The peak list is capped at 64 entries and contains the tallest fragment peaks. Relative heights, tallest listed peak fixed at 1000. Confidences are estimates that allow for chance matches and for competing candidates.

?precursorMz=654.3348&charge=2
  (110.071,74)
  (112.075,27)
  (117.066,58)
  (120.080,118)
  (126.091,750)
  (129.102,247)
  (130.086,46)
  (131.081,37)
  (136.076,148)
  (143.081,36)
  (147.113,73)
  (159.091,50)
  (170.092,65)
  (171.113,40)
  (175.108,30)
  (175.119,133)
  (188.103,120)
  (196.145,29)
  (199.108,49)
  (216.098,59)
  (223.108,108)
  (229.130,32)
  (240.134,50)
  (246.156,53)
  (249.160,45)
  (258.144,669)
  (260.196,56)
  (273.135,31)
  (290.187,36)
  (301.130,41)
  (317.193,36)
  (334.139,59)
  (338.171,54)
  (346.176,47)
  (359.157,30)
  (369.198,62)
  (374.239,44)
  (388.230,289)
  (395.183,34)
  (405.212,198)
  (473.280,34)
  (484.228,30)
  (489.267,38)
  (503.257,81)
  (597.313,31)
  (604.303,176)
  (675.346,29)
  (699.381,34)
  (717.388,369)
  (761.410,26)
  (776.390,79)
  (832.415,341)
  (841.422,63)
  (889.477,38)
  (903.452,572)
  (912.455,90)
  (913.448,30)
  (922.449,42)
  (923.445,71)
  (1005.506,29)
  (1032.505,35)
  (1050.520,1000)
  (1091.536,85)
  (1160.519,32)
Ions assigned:
  175.119 y1
  246.156 y2
  317.193 y3
  388.230 y4
  503.257 y5
  604.303 y6
  717.388 y7
  832.415 y8
  903.452 y9
  1050.520 y10
  258.144 b2
  405.212 b3
  229.130 y2-NH3
  699.381 y7-H2O
  1032.505 y10-H2O
  240.134 b2-H2O
  143.081 AA internal
  334.139 FAD internal
  359.157 TDAA internal
  120.080 imm F
What it could be: {"[+42.0106]-SKFADLTDAAAR": "98%"}
Modifications: acetylation on the N-terminus; Chemical formula: C56H90N16O20; Theoretical neutral mass: 1306.6517 Da; Error: +2.5 ppm; Taxon: Homo sapiens; Stretches of unproven order: S1-K2

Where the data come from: The sample originates from Homo sapiens. Sample details: clinical group: histologically normal; time: adult; material: spinal cord; extract: basic reversed-phase peptide fractionation; method: basic reversed-phase fractionation, LTQ Orbitrap Elite; fraction: 06. Digestion was done with trypsin. Precursors were fragmented using HCD.